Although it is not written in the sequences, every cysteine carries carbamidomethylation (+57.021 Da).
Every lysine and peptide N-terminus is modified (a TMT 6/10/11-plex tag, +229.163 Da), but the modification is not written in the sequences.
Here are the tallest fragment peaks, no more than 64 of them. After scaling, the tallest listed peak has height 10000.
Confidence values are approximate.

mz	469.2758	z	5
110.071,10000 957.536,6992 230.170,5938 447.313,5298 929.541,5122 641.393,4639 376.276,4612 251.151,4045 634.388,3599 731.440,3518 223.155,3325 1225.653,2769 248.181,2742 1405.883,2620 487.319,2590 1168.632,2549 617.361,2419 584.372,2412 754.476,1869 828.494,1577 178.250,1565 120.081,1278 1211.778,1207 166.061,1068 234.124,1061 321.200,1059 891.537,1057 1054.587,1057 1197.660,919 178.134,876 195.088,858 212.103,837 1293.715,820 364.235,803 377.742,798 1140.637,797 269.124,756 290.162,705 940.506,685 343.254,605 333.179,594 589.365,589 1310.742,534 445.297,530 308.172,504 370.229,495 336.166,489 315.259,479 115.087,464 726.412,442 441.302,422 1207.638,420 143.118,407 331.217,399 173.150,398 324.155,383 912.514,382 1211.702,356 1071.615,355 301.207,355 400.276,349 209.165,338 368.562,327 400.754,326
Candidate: TRFPPEPNGILHIGHAK
Reliability: 0.99
Monoisotopic mass: 2341.3425 Da
Intensity explained: 80%
Bond coverage: 15 of 16
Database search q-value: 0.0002
Species: Homo sapiens
Precursor neutral mass: 2341.343 Da
Labelled peaks: 376.276: y1; 447.313: y2; 584.372: y3; 641.393: y4; 321.200: y4^2+; 754.476: y5; 377.742: y5^2+; 891.537: y6; 331.217: b1; 487.319: b2; 634.388: b3; 731.440: b4; 828.494: b5; 957.536: b6; 1054.587: b7; 1168.632: b8; 1225.653: b9; 726.412: b11^2+; 617.361: b3-17; 940.506: b6-17; 1207.638: b9-18; 929.541: a6; 1140.637: a8; 1197.660: a9; 195.088: internal GH; 212.103: internal PN; 223.155: internal LH-28; 251.151: internal LH; 269.124: internal PNG; 308.172: internal HIG; 324.155: internal PPE; 364.235: internal ILH; 110.071: immonium H; 120.081: immonium F; 230.170: cleaved tag

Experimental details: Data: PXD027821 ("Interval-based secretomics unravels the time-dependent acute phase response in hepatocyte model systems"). Sample from Homo sapiens. Peptides were produced with trypsin as the protease. Instrument used: Q Exactive.